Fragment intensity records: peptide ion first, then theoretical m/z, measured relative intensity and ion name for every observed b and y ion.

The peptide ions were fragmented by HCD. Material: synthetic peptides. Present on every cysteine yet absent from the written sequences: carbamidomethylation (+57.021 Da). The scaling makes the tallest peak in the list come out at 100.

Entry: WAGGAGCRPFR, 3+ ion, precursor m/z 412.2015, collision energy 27
175.119,4 y1
258.124,3 b2
315.145,1 b3
322.187,1 y2
368.190,1 y5++
396.700,4 y6++
419.240,5 y3
432.219,2 y7++
443.204,1 b5
460.730,11 y8++
489.240,67 y9++
524.759,100 y10++
530.743,1 b10++

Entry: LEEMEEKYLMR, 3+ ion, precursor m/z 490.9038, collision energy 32
175.119,50 y1
243.134,87 b2
306.159,28 y2
372.177,11 b3
419.243,41 y3
484.747,12 y7++
550.267,56 y8++
582.307,100 y4
614.789,69 y9++
679.310,86 y10++
710.402,49 y5
839.444,52 y6
968.487,50 y7
1099.527,21 y8

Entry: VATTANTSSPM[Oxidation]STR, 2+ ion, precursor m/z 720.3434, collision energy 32
171.113,40 b2
175.119,8 y1
272.160,22 b3
276.167,6 y2
363.199,9 y3
373.208,9 b4
444.245,13 b5
510.234,3 y4
534.243,4 y10++
558.288,9 b6
584.767,5 y11++
607.287,52 y5
635.291,7 y12++
659.336,7 b7
670.809,5 y13++
694.319,47 y6
781.351,82 y7
882.399,59 y8
996.441,100 y9
1067.479,57 y10
1168.526,30 y11
1269.574,17 y12

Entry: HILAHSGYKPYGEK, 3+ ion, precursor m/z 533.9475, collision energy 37
147.113,31 y1
251.150,56 b2
276.155,7 y2
286.669,28 b5++
297.150,3 y5++
330.185,10 b6++
333.177,28 y3
358.696,12 b7++
364.234,16 b3
435.271,58 b4
440.227,4 b8++
471.240,2 y8++
496.240,15 y4
504.275,4 b9++
514.756,8 y9++
572.330,9 b5
583.285,26 y10++
593.293,100 y5
618.804,11 y11++
659.362,2 b6
675.346,17 y12++
716.384,4 b7
721.388,14 y6
727.365,1 b13++
731.888,8 y13++
879.447,8 b8
884.451,5 y7
941.473,19 y8
1007.542,2 b9
1028.505,32 y9
1165.564,5 y10
1236.601,3 y11

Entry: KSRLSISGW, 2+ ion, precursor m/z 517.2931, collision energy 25
205.097,100 y1
262.119,54 y2
343.221,4 b6++
349.151,25 y3
372.235,5 b3
386.737,22 b7++
415.248,42 b8++
485.319,5 b4
685.436,48 b6
772.468,35 b7
818.452,5 y7
829.489,78 b8
905.484,54 y8

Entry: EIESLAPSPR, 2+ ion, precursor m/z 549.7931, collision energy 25
175.119,3 y1
243.134,18 b2
264.150,1 y5++
272.172,5 y2
359.204,3 y3
372.177,7 b3
428.730,2 y8++
456.257,100 y4
459.209,6 b4
527.294,79 y5
572.293,5 b5
640.378,16 y6
643.330,6 b6
727.410,31 y7
856.452,41 y8

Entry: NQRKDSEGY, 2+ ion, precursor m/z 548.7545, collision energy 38
182.081,100 y1
239.103,34 y2
243.109,5 b2
264.156,2 b4++
321.670,5 b5++
365.186,4 b6++
399.210,10 b3
429.707,5 b7++
458.218,6 b8++
491.733,2 y8++
527.305,30 b4
642.332,27 b5
698.299,1 y6
729.364,6 b6
854.400,5 y7
858.406,12 b7
915.428,9 b8
982.459,1 y8

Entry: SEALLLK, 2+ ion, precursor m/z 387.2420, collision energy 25
147.113,13 y1
217.082,62 b2
243.686,1 y4++
260.197,25 y2
279.205,1 y5++
288.119,12 b3
343.726,1 y6++
373.281,17 y3
401.203,4 b4
486.365,15 y4
514.287,1 b5
557.402,100 y5
627.371,1 b6
686.445,10 y6

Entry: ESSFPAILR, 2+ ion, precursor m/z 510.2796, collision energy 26
175.119,2 y1
217.082,4 b2
285.192,30 y5++
288.203,7 y2
304.114,3 b3
358.726,5 y6++
401.287,3 y3
402.242,1 y7++
445.758,1 y8++
451.182,1 b4
472.324,7 y4
569.377,100 y5
716.445,7 y6
803.477,14 y7
890.509,2 y8

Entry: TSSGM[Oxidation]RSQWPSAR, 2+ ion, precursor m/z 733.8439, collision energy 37
175.119,100 y1
189.087,12 b2
246.156,9 y2
430.241,93 y4
494.260,9 y8++
616.320,42 y5
744.379,37 y6
831.411,65 y7